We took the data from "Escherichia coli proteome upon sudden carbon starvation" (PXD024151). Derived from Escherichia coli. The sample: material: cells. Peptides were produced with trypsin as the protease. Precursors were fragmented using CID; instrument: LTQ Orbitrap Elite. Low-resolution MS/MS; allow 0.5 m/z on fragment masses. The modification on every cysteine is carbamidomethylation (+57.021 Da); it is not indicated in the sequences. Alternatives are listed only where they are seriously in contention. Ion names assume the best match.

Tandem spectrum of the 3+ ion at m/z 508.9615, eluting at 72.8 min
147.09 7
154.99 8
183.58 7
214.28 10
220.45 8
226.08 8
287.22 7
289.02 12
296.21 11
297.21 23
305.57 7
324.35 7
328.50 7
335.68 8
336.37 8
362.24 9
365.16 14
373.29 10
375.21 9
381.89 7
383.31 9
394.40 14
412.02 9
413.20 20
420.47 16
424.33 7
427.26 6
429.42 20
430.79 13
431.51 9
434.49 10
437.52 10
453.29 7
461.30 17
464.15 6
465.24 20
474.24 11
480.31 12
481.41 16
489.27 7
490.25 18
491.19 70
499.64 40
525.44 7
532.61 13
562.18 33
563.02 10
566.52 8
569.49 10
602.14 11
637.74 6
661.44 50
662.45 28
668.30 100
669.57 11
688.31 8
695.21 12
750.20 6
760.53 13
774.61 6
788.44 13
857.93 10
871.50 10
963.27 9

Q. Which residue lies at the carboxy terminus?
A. Lysine, K.

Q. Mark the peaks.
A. y1 (147.09) | y4 (461.30) | y5 (562.18) | y6 (661.44) | y7 (760.53) | y8++ (429.42) | b2 (226.08) | b5 (569.49) | b6 (668.30) | b7++ (383.31) | y5 M+1 (563.02) | y6 M+1 (662.45)

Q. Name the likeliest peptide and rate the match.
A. {"KPEITVPVVTDAQK": "99%"}

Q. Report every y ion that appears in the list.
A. y1, y4, y5, y6, y7 and y8.

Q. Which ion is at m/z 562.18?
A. The peak at m/z 562.18 is y5: the last 5 residues (TDAQK), charge 1+.

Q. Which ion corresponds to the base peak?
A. The ion b6 accounts for m/z 668.30: the first 6 residues (KPEITV), charge 1+.

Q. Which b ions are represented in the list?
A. b2, b5, b6 and b7.